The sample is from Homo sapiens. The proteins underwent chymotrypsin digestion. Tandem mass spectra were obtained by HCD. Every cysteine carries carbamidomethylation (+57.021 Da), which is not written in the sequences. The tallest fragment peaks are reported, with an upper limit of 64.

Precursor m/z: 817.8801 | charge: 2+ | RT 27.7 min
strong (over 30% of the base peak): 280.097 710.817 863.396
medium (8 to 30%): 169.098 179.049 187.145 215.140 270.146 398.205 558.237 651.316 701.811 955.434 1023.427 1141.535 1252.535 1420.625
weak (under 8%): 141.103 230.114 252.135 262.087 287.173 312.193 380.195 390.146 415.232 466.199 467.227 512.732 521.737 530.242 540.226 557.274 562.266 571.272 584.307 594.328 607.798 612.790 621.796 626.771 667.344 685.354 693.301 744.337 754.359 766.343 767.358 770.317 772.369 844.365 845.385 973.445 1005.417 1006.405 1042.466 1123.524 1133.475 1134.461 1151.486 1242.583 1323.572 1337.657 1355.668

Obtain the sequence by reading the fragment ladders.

The neutral mass calculated from the precursor m/z 817.8801 and charge 2+ is 1633.746 Da.

Start at 19.018 (water plus a proton) and follow the y series from the C-terminus:
y1 179.049: +160.031 = C(+57.02)
y2 280.097: +101.048 = T
y4 466.199: +186.102 = tentatively S + V, order unknown
y6 651.316: +185.117 = tentatively G + K, order unknown
y7 766.343: +115.027 = D
y8 863.396: +97.053 = P
y9 1023.427: +160.031 = C(+57.02)
y10 1151.486: +128.059 = Q
y11 1252.535: +101.049 = T
y12 1323.572: +71.037 = A
y13 1420.625: +97.053 = P
Last y ion to whole peptide (MH+): 214.13 = tentatively L/I + T, order unknown

b ladder, starting at 1.007 for a proton, read from the N-terminus:
b2 215.140: +214.133 = tentatively L/I + T, order unknown
b3 312.193: +97.053 = P
b(n) 772.369: +460.176 = a gap that this step does not resolve
b(n) 1355.668: +583.299 = a gap that this step does not resolve
How far from the last b ion to MH+ minus water? 261.07 = tentatively C(+57.02) + T, or M(+15.99) + N, order unknown

Combined: {214.133}PATQCPD{185.117}{186.102}TC. These steps give only the mass of each gap.

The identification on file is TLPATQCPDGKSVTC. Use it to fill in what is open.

214.133 = TL (calculated 214.132)
185.117 = GK (calculated 185.116)
186.102 = SV (calculated 186.100)
Total: 1633.744 Da calculated, 1633.746 Da from the precursor.

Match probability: 99%
Fragment annotation:
141.103  internal PA-28
169.098  internal PA
179.049  y1
187.145  a2
215.140  b2
230.114  internal TQ
252.135  internal PAT-18
262.087  y2-18
270.146  internal PAT
280.097  y2
312.193  b3
390.146  internal TQC
398.205  internal PATQ
466.199  y4
558.237  internal PATQC
584.307  internal PDGKSV
594.328  b6-18
626.771  y11^2
651.316  y6
701.811  y13-18^2
710.817  y13^2
754.359  b7-18
766.343  y7
767.358  y14^2
772.369  b7
845.385  y8-18
863.396  y8
1005.417  y9-18
1006.405  y9-17
1023.427  y9
1133.475  y10-18
1134.461  y10-17
1151.486  y10
1252.535  y11
1323.572  y12
1337.657  b13-18
1355.668  b13
1420.625  y13